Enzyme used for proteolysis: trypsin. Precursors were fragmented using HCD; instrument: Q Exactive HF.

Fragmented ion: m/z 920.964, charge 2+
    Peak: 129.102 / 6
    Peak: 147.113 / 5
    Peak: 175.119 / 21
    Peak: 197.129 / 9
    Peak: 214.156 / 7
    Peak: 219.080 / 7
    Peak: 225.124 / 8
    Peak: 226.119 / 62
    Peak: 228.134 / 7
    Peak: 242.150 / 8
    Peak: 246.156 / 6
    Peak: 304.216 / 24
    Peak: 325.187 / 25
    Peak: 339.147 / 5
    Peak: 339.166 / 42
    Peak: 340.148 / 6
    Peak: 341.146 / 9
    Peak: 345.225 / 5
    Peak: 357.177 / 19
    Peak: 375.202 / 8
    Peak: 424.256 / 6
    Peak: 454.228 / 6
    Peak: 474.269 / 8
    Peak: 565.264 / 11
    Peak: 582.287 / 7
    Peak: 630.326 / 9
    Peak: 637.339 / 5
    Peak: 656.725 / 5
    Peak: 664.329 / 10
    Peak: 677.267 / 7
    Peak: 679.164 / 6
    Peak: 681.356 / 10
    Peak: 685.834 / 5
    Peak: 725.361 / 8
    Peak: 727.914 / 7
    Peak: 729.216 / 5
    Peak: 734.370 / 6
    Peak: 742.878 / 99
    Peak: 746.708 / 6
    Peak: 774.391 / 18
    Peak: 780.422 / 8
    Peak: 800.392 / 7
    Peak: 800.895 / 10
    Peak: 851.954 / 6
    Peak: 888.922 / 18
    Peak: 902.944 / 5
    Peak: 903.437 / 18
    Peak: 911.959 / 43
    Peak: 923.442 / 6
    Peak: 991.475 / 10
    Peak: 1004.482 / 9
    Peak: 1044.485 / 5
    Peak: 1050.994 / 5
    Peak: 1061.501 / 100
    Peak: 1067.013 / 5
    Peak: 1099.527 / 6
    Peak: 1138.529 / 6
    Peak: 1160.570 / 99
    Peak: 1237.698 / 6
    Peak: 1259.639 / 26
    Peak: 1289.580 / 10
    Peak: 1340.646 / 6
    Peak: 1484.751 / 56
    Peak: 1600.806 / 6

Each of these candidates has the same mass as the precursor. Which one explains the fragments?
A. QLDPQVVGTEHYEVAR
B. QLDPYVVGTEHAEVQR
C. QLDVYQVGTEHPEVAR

A, peptide QLDPQVVGTEHYEVAR. Count of matched b and y ions: 20 for A, 7 for B and 9 for C.

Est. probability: 99%
Peak labels:
| m/z | ion |
|---|---|
| 175.12 | y1 |
| 246.16 | y2 |
| 345.23 | y3 |
| 474.27 | y4 |
| 774.39 | y6 |
| 903.44 | y7 |
| 1004.48 | y8 |
| 1061.50 | y9 |
| 1160.57 | y10 |
| 1259.64 | y11 |
| 630.33 | y11^2+ |
| 1484.75 | y13 |
| 742.88 | y13^2+ |
| 800.39 | y14^2+ |
| 242.15 | b2 |
| 357.18 | b3 |
| 454.23 | b4 |
| 582.29 | b5 |
| 681.36 | b6 |
| 780.42 | b7 |
| 1044.49 | y9-NH3 |
| 685.83 | y12-NH3^2+ |
| 734.37 | y13-NH3^2+ |
| 225.12 | b2-NH3 |
| 339.17 | b3-H2O |
| 340.15 | b3-NH3 |
| 565.26 | b5-NH3 |
| 664.33 | b6-NH3 |
| 214.16 | a2 |
| 911.96 | prec-H2O^2+ |
| 226.12 | internal-PQ |
| 228.13 | internal-QV |
| 325.19 | internal-PQV |
| 341.15 | internal-DPQ |
| 424.26 | internal-PQVV |
| 800.90 | y14^2+ 13C |